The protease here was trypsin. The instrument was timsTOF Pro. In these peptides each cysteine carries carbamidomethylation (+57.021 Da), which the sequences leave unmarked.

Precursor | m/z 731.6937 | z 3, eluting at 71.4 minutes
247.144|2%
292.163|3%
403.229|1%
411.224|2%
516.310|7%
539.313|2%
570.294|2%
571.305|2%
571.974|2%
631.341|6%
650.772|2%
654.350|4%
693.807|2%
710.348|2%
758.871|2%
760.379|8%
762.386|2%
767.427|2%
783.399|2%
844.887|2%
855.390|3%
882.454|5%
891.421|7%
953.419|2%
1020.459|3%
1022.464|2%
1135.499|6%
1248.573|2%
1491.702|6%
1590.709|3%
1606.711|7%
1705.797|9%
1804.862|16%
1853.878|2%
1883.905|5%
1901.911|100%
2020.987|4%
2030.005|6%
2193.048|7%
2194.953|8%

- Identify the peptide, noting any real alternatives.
  YKPVVDKDLDEMEDILDR (confidence 99%)

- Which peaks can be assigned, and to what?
  b2 292.163
y3 403.229
int(PVVD) 411.224
y4 516.310
y5 631.341
y6 760.379
y14-NH3++ 844.887
y7 891.421
y8 1020.459
y9 1135.499
y10 1248.573
y12 1491.702
y13 1606.711
y14 1705.797
y15 1804.862
y16-H2O 1883.905
y16 1901.911
y17 2030.005

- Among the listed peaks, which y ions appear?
  y3, y4, y5, y6, y7, y8, y9, y10, y12, y13, y14, y15, y16 and y17.

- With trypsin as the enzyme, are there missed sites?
  Cleavage was missed after K7, for a total of 1.

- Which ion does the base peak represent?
  mz=1901.911; ion=y16; description=the last 16 residues (PVVDKDLDEMEDILDR), charge 1+